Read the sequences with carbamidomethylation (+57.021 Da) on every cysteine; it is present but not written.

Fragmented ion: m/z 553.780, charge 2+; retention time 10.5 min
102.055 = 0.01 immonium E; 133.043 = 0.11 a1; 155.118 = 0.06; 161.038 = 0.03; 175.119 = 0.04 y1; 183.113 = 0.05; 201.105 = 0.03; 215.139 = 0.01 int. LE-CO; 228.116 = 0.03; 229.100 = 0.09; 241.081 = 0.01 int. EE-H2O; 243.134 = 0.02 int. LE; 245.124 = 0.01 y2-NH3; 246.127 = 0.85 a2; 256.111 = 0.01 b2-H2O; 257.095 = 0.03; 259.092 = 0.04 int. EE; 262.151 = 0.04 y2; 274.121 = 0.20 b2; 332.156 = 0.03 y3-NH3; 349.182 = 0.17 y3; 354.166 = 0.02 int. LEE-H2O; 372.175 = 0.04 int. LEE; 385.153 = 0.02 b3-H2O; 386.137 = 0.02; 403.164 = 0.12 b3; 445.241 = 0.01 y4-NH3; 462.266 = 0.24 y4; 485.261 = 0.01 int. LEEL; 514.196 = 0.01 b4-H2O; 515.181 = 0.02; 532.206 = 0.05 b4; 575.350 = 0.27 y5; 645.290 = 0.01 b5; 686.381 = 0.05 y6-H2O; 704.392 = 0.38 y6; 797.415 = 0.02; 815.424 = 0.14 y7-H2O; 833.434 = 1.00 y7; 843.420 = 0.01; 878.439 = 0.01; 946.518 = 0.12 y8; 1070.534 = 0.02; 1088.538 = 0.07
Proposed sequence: CLEELLSSR
Confidence in the match: 0.99
Other possibilities: none
Modifications: only the fixed ones; Elemental formula: C45H79N13O17S; Calculated monoisotopic mass: 1105.5438 Da; Precursor neutral mass: 1105.545 Da; Residues whose order the peaks leave open: none

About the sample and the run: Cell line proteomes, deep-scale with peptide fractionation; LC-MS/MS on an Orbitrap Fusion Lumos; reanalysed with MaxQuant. Proteolytic enzyme: trypsin. The instrument was Orbitrap Fusion Lumos.